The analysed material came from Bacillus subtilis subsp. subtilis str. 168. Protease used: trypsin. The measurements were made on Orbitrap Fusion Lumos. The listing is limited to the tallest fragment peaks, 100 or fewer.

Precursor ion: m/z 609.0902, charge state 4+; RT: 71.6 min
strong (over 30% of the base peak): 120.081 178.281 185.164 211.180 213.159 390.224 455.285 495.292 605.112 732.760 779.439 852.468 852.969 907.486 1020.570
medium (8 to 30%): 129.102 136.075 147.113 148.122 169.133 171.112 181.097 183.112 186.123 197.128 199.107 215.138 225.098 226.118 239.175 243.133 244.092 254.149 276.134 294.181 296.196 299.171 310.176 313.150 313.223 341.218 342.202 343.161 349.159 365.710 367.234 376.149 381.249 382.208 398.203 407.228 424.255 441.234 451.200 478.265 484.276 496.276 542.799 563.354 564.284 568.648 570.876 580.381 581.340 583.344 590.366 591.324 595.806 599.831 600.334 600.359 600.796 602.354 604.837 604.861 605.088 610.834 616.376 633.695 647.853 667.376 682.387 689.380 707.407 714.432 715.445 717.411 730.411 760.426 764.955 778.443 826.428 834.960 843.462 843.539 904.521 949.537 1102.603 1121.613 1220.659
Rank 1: VIELFQPSSVLVENVPGIIHDK [high]
Calculated monoisotopic mass: 2432.3315 Da
Error: +0.1 ppm
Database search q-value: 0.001
Protein's organism: Bacillus subtilis
Neutral mass: 2432.332 Da
Stretches of unproven order: V1-I2, P7-S8, S9-V10, V12-V15, G17-D21
Annotated peaks: immonium F = 120.081, y1-18 = 129.102, y1 = 147.113, a2 = 185.164, b2 = 213.159, internal-VPG = 254.149, internal-QPS = 313.150, b3 = 342.202, internal-VEN = 343.161, internal-VPGI = 367.234, internal-PGII = 381.249, y7^2 = 390.224, b4 = 455.285, internal-PSSVL = 484.276, y16^3 = 568.648, internal-PSSVLV = 583.344, b5 = 602.354, parent-17^4 = 604.837, parent-17^4 M+1 = 605.088, y11^2 = 610.834, y12^2 = 667.376, y6 = 682.387, b6 = 730.411, y14^2 = 760.426, y7 = 779.439, y16-18^2 = 843.462, y16^2 = 852.468, y16^2 M+1 = 852.969, y17-18^2 = 907.486, y11 = 1220.659